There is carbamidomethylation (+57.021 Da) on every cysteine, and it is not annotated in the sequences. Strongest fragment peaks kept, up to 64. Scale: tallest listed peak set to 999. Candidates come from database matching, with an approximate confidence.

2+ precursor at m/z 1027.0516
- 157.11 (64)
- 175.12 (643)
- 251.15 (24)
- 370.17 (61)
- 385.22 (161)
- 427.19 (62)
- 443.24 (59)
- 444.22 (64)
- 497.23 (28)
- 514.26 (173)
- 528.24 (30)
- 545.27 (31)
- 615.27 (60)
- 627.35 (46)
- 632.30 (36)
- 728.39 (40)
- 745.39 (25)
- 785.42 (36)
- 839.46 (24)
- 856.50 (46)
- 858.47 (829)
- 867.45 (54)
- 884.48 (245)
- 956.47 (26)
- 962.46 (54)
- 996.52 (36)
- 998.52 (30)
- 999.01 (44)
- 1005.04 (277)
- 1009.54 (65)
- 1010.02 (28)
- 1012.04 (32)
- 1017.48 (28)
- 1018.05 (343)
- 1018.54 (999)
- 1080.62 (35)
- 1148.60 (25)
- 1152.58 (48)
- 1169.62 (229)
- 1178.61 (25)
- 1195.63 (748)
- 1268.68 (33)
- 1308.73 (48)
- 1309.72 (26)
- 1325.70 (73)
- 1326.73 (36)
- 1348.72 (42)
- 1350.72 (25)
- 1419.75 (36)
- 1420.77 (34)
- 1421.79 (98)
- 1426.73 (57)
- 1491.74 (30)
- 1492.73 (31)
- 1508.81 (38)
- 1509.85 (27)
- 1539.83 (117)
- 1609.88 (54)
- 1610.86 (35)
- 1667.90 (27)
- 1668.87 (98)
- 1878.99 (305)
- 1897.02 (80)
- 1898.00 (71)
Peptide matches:
* RVEELTGVPVDIISTGPDR: 99%
Calculated mass: 2052.0851 Da; Precursor mass error: +1.7 ppm; Bond coverage: 14 of 18; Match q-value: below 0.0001; Protein's organism: Photorhabdus laumondii; Order not shown by the fragments: V2-E3, P9-V10, G16-D18
Assigned peaks:
y_1 175.12
y_4 444.22
y_5 545.27
y_6 632.30
y_7 745.39
y_8 858.47
y_11 1169.62
y_12 1268.68
y_13 1325.70
y_14 1426.73
y_15 1539.83
y_16 1668.87
y_18 1897.02
b_3 385.22
b_4 514.26
b_5 627.35
b_6 728.39
b_7 785.42
b_8 884.48
b_10 1080.62
b_11 1195.63
b_12 1308.73
b_13 1421.79
b_14 1508.81
b_15 1609.88
b_18 1878.99
y_1-H2O 157.11
y_3-NH3 370.17
y_4-NH3 427.19
y_5-NH3 528.24
y_6-NH3 615.27
y_9-NH3 956.47
y_11-NH3 1152.58
b_4-NH3 497.23
b_8-NH3 867.45
b_11-NH3 1178.61
a_8 856.50
precursor-H2O^2 1018.05
precursor-NH3^2 1018.54
b_12 13C 1309.72
y_13 13C 1326.73
b_15 13C 1610.86
y_18 13C 1898.00

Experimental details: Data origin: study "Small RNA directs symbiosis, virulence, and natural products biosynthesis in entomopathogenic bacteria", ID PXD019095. Biological source: Photorhabdus laumondii. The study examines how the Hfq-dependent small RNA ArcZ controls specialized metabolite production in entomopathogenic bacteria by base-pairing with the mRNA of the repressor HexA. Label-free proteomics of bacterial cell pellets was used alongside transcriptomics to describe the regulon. For digestion, trypsin was used. The mass spectrometer was Q Exactive.